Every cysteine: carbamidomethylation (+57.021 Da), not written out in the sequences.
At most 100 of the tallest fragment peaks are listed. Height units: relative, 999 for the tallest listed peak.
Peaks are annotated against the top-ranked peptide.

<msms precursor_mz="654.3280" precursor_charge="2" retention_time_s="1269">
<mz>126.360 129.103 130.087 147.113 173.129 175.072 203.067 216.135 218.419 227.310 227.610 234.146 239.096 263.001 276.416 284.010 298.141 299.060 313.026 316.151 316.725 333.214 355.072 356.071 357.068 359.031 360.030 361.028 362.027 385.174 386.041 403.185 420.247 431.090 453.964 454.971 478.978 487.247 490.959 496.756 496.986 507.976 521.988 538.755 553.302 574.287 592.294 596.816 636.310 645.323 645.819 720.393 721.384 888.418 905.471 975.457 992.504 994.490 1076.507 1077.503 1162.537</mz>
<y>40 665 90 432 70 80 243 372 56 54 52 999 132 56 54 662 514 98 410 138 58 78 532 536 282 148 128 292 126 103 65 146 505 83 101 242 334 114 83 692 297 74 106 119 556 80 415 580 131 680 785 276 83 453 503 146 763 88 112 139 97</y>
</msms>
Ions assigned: 147.11 -> y1 +K, 234.15 -> y2 +S, 333.21 -> y3 +V, 420.25 -> y4 +S, 592.29 -> y6 +GD, 720.39 -> y7 +K, 905.47 -> y9 +GQ, 992.50 -> y10 +S, 496.76 -> y10++, 553.30 -> y11++ +L, 596.82 -> y12++ +S, 203.07 -> b2 +DS, 316.15 -> b3 +L, 403.19 -> b4 +S, 888.42 -> b9, 129.10 -> y1-H2O, 130.09 -> y1-NH3, 216.14 -> y2-H2O, 574.29 -> y6-H2O, 298.14 -> b3-H2O, 385.17 -> b4-H2O, 175.07 -> a2, 645.32 -> prec-H2O++, 645.82 -> prec-NH3++
Hits:
1. DSLSGQKGDSVSK: 99%
PTMs: none
Formula: C52H90N16O23
Error: +3.8 ppm
Intensity explained: 62%
Backbone bonds with an ion: 10 of 12
Protein: RNA-binding protein FXR2 (FXR2, P51116)
Protein positions: 636-648
Stretches of unproven order: G5-Q6, G8-D9

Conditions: The biological source of the sample is Homo sapiens. The method of fragmentation was HCD.